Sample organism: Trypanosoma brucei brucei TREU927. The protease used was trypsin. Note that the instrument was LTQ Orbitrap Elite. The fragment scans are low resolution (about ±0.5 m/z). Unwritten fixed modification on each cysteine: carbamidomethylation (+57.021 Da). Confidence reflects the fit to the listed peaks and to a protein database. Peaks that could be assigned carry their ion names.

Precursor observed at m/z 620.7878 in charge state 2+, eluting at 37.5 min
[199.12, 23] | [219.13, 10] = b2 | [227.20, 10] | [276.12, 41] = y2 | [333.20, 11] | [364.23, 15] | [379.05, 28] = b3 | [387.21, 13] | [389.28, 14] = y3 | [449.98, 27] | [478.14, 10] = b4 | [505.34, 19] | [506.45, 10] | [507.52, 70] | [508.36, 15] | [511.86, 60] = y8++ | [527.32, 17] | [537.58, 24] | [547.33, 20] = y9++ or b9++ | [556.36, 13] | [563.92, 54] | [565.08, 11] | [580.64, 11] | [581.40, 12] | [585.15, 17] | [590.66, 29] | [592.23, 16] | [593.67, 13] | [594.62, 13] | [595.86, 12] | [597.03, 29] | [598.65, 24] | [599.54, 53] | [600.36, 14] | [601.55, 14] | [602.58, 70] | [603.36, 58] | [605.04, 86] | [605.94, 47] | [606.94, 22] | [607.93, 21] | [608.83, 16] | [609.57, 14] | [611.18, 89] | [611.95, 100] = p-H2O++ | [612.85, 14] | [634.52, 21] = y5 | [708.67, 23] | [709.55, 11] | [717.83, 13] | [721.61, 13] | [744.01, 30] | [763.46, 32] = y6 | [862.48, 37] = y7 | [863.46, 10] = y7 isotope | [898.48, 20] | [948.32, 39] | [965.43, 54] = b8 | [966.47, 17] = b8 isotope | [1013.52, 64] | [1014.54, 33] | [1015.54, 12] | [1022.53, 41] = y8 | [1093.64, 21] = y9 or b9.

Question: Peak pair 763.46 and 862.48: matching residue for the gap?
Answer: Between the peaks lies a gap of 99.02, matching valine (V), for which the residue mass is 99.07.

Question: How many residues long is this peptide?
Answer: It has 10 residues.

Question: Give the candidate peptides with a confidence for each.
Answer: FACVENMLKE 0.99

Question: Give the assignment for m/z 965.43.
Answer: The identity of the m/z 965.43 peak is b8: the first 8 residues (FACVENML), charge 1+.